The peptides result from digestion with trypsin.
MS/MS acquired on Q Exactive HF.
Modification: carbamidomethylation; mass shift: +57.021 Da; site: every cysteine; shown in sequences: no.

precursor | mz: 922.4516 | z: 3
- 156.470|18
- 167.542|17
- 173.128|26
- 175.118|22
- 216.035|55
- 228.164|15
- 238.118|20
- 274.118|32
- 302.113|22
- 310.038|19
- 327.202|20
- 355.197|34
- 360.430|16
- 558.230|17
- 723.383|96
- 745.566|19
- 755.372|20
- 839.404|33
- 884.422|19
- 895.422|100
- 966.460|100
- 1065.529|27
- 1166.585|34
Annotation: 175.118 (y1 +R), 723.383 (y6), 895.422 (y8 +GD), 966.460 (y9 +A), 1065.529 (y10 +V), 1166.585 (y11 +T), 302.113 (b2 +DW), 755.372 (b7), 884.422 (b8 +E), 274.118 (a2), 355.197 (PSAV internal)
First choice: DWPSAVVEGGSSGSGLLTVAGDGSYQLR
ID confidence: probable, 90%
Modifications: none; Formula: C119H185N33O43; Calculated mass: 2764.3304 Da; Precursor mass error: +0.9 ppm; Intensity explained: 65%; Specificity: one end was not made by the enzyme; Order not shown by the fragments: D1-W2, P3-V7, G9-L17, G21-D22, G23-L27